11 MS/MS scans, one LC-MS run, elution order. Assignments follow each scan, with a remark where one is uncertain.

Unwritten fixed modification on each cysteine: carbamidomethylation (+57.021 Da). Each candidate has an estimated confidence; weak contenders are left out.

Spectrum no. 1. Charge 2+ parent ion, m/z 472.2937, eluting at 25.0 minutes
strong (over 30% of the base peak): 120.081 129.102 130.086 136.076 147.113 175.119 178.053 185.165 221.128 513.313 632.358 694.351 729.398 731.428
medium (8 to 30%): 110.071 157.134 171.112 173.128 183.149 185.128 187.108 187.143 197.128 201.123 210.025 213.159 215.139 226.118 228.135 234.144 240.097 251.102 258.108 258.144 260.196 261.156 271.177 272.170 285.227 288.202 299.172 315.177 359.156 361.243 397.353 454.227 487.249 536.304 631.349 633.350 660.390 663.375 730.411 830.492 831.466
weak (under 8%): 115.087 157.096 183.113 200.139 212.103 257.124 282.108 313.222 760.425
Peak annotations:
y(1) 147.113
y(2) 260.196
y(3) 361.243
y(6) 660.390
y(7) 731.428
y(8) 830.492
b(2) 213.159
y(1)-H2O 129.102
y(1)-NH3 130.086
a(2) 185.165
Best match: IVAALDTIK
Estimated confidence: 0.99
Precursor error: -2.3 ppm
Cleavages seen: 6 of 8
Protein match: Phosphoglycerate kinase (411576, A0A7M7R8E3)
Species: Apis mellifera

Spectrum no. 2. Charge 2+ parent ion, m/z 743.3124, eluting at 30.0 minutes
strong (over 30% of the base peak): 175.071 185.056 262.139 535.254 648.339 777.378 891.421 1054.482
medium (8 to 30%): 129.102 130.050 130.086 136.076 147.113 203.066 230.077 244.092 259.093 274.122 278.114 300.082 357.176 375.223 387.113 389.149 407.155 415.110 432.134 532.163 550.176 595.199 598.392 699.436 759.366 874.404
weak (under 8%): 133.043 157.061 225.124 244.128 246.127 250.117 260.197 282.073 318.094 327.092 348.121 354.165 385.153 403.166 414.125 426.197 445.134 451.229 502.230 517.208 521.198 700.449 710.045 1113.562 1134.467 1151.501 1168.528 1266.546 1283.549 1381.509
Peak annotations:
y(1) 147.113
y(2) 262.139
y(3) 375.223
y(4) 535.254
y(5) 648.339
y(6) 777.378
y(7) 891.421
y(8) 1054.482
y(9) 1168.528
y(10) 1283.549
b(2) 203.066
b(3) 318.094
b(4) 432.134
b(5) 595.199
y(1)-H2O 129.102
y(1)-NH3 130.086
y(2)-H2O 244.128
y(6)-H2O 759.366
y(7)-NH3 874.404
y(9)-NH3 1151.501
b(2)-H2O 185.056
b(3)-H2O 300.082
b(4)-H2O 414.125
b(4)-NH3 415.110
a(2) 175.071
int(DN) 230.077
int(NE) 244.092
int(LC-CO) 246.127
int(NY-CO) 250.117
int(LC) 274.122
int(NY) 278.114
int(NEL) 357.176
int(ELC-H2O) 385.153
int(CLD) 389.149
int(ELC) 403.166
int(YNE) 407.155
int(LCLD) 502.230
int(NELC) 517.208
int(NYNE) 521.198
Imm-C(cam) 133.043
Imm-Y 136.076
Best match: DSDNYNELCLDK
Estimated confidence: 0.99
Precursor error: +0.9 ppm
Cleavages seen: 10 of 11
Protein match: Fibrillin-2 (LOC100577456, A0A7M7MRJ5)
Species: Apis mellifera

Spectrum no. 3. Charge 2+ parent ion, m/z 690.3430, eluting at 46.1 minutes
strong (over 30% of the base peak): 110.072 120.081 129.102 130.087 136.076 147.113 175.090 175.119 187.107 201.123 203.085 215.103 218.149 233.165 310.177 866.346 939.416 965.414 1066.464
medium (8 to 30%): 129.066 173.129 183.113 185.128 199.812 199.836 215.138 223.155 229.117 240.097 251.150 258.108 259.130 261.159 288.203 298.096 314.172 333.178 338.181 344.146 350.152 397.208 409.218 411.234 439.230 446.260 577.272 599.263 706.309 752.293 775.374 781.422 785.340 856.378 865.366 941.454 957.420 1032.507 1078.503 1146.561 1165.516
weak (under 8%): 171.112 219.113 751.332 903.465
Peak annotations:
y(1) 147.113
y(2) 310.177
y(6) 781.422
y(7) 941.454
y(8) 1078.503
b(4) 439.230
b(5) 599.263
b(6) 785.340
b(7) 856.378
b(8) 957.420
y(1)-H2O 129.102
y(1)-NH3 130.087
b(8)-H2O 939.416
a(4) 411.234
Imm-H 110.072
Imm-Y 136.076
Best match: STLHCWATIYK
Estimated confidence: 0.98
Precursor error: +0.8 ppm
Cleavages seen: 8 of 10
Protein match: ADP/ATP translocase (Ant, Q6VQ13)
Species: Apis mellifera

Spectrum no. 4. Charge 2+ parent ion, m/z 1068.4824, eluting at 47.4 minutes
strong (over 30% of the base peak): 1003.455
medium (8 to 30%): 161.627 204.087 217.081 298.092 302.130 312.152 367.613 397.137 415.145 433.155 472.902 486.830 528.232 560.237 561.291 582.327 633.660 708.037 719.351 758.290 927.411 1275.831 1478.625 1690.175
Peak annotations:
y(5) 561.291
y(9) 1003.455
b(2) 217.081
b(4) 433.155
b(4)-H2O 415.145
b(5)-H2O 528.232
Best match: SEESILTNMQPESEEADVK
Estimated confidence: 0.60

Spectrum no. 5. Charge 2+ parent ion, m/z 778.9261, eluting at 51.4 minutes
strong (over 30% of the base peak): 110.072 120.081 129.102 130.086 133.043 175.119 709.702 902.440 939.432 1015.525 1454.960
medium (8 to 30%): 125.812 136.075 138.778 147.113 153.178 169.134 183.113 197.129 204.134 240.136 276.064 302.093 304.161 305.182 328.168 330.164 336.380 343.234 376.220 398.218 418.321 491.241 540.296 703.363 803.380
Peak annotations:
y(1) 147.113
y(3) 343.234
y(7) 803.380
y(8) 902.440
y(9) 1015.525
b(3) 330.164
y(1)-H2O 129.102
y(1)-NH3 130.086
b(2)-H2O 183.113
Best match: VTEVLLVEDESPVK
Estimated confidence: 0.90
Precursor error: +2.0 ppm
Cleavages seen: 6 of 13
Protein match: Coatomer subunit delta (552346, A0A7M7TFV7)
Species: Apis mellifera

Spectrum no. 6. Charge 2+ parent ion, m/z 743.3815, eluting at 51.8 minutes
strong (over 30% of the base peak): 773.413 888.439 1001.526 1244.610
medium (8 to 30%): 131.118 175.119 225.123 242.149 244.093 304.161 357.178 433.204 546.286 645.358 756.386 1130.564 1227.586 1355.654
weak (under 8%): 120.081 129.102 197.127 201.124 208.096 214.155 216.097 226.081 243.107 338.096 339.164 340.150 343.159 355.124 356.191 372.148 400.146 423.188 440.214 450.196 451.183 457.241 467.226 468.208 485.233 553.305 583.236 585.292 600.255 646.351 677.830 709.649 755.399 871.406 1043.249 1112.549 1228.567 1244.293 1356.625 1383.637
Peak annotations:
y(1) 175.119
y(2) 304.161
y(3) 433.204
y(4) 546.286
y(5) 645.358
y(6) 773.413
y(7) 888.439
y(8) 1001.526
y(9) 1130.564
y(10) 1244.610
b(2) 242.149
b(3) 356.191
b(4) 485.233
y(6)-H2O 755.399
y(6)-NH3 756.386
y(7)-NH3 871.406
y(9)-H2O 1112.549
y(10)-NH3 1227.586
y(11)-NH3 1355.654
y(11)-H2O++ 677.830
b(2)-NH3 225.123
b(3)-NH3 339.164
b(4)-H2O 467.226
b(4)-NH3 468.208
a(2) 214.155
a(4) 457.241
int(NE-CO) 216.097
int(NE-H2O) 226.081
int(QN) 243.107
int(NE) 244.093
int(DQV) 343.159
int(NEI) 357.178
int(QNE) 372.148
Best match: LQNEIDQVLEER
Estimated confidence: 0.99
Precursor error: +0.9 ppm
Cleavages seen: 10 of 11
Protein match: Uncharacterized protein LOC725621 (LOC725621, A0A7M7MTQ2)
Species: Apis mellifera

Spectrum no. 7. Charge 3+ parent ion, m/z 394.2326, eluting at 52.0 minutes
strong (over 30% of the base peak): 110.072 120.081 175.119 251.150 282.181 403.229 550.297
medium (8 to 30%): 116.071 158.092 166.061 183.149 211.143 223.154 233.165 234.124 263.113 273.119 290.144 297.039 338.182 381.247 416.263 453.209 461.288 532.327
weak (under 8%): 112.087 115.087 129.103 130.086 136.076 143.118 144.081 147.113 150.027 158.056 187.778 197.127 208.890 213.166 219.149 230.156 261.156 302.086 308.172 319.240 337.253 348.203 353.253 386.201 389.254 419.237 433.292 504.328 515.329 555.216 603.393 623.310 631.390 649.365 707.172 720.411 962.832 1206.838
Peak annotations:
y(1) 175.119
y(2) 290.144
y(3) 403.229
y(4) 550.297
y(5) 649.365
b(2) 251.150
b(3) 348.203
b(4) 461.288
b(5) 532.327
b(6) 631.390
y(1)-NH3 158.092
y(2)-NH3 273.119
y(3)-NH3 386.201
a(2) 223.154
a(4) 433.292
a(5) 504.328
a(6) 603.393
int(PI-CO) 183.149
int(PI) 211.143
int(PIA) 282.181
int(PIAV) 381.247
int(HPIA) 419.237
Imm-H 110.072
Imm-R-NH3 112.087
Imm-F 120.081
Best match: LHPIAVFIDR
Estimated confidence: 0.99
Precursor error: -0.4 ppm
Cleavages seen: 8 of 9
Protein match: Cytochrome P450 9e2 (408452, A0A7M7R6F2)
Species: Apis mellifera

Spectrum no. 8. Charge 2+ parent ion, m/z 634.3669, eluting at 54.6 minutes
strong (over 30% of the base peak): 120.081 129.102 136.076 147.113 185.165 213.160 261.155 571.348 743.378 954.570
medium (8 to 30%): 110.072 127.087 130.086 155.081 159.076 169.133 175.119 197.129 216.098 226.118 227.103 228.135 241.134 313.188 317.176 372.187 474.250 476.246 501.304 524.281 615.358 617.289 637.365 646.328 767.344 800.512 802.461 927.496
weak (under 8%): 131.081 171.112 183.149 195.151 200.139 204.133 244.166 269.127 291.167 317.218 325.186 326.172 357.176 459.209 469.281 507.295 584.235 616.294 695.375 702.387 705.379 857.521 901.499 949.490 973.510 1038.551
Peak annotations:
y(1) 147.113
y(5) 571.348
y(8) 927.496
b(2) 228.135
y(1)-H2O 129.102
y(1)-NH3 130.086
a(2) 200.139
Best match: INLDQIPEVVK
Estimated confidence: 0.90
Precursor error: +0.7 ppm
Cleavages seen: 4 of 10
Protein match: Glycine--tRNA ligase (408392, A0A7M7R6D3)
Species: Apis mellifera

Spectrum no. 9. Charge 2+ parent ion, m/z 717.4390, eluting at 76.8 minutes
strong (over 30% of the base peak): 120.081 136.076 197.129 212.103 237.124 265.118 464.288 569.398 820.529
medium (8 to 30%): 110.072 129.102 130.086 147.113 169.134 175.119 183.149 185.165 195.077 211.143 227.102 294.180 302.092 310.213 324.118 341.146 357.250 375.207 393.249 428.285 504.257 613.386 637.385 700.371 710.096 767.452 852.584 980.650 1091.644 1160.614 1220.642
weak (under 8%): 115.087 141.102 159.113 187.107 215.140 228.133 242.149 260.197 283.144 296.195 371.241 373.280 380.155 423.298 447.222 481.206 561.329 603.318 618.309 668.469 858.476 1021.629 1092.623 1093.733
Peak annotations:
y(1) 147.113
y(2) 260.197
y(3) 373.280
y(5) 569.398
y(6) 668.469
y(8) 852.584
y(9) 980.650
y(10) 1093.733
b(2) 212.103
b(3) 341.146
y(1)-H2O 129.102
y(1)-NH3 130.086
b(2)-NH3 195.077
b(3)-NH3 324.118
int(VPV) 296.195
int(IVP) 310.213
int(PVLL) 423.298
Best match: NPEIQAIVPVLLK
Estimated confidence: 0.99
Precursor error: -1.3 ppm
Cleavages seen: 9 of 12
Protein match: EIF-2-alpha kinase activator GCN1 (409457, A0A7M7R5E8)
Species: Apis mellifera

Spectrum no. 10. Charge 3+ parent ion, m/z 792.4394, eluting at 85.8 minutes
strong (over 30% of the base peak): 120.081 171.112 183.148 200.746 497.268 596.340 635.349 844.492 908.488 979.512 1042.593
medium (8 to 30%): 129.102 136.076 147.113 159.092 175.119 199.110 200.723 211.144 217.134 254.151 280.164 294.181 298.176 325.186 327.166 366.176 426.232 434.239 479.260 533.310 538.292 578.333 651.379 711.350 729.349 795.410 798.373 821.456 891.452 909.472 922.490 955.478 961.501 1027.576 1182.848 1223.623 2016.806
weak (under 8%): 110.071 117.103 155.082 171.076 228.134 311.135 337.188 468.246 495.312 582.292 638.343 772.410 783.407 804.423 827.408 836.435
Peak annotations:
y(1) 147.113
y(3) 434.239
y(4) 533.310
y(7) 844.492
y(9) 1042.593
b(5) 468.246
b(6) 582.292
b(8) 795.410
b(9) 908.488
y(1)-H2O 129.102
b(9)-NH3 891.452
int(PLS-H2O) 280.164
int(PLS) 298.176
int(PIN) 325.186
int(GAPT) 327.166
int(PLSGA) 426.232
int(PINVNI) 651.379
Imm-W 159.092
Best match: AGEPINVNIPLSGAPTPTIVWTK
Estimated confidence: 0.90
Precursor error: +2.8 ppm
Cleavages seen: 9 of 22
Protein match: non-specific serine/threonine protein kinase (LOC409821, A0A7M7KXL5)
Species: Apis mellifera

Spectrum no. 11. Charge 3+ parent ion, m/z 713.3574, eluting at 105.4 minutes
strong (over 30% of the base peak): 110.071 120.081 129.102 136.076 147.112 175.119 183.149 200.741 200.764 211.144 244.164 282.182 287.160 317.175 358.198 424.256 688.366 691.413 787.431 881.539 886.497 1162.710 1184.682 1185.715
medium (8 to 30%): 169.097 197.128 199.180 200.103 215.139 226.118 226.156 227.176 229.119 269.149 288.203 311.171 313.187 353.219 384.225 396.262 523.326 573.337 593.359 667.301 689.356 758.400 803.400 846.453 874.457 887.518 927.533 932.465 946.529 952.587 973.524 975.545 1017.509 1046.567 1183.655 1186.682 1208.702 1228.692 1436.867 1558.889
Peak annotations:
y(1) 147.112
y(6) 573.337
y(7) 688.366
y(8) 787.431
y(9) 886.497
b(2) 227.176
b(8) 803.400
y(1)-H2O 129.102
b(9)-H2O 932.465
a(2) 199.180
Imm-F 120.081
Best match: IIGADADFFGNMVVDAANAVK
Estimated confidence: 0.90
Precursor error: -0.5 ppm
Cleavages seen: 7 of 20
Protein match: T-complex protein 1 subunit alpha (409134, A0A7M7R3B6)
Species: Apis mellifera

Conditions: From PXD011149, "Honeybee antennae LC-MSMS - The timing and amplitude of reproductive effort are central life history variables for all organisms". The sample derives from Apis mellifera. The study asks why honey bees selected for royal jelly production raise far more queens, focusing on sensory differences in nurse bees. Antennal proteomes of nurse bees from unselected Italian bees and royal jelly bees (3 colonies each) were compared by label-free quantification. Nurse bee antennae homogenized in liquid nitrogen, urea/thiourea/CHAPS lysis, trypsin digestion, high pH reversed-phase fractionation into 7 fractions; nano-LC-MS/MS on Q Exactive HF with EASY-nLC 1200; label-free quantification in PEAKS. Enzyme: trypsin.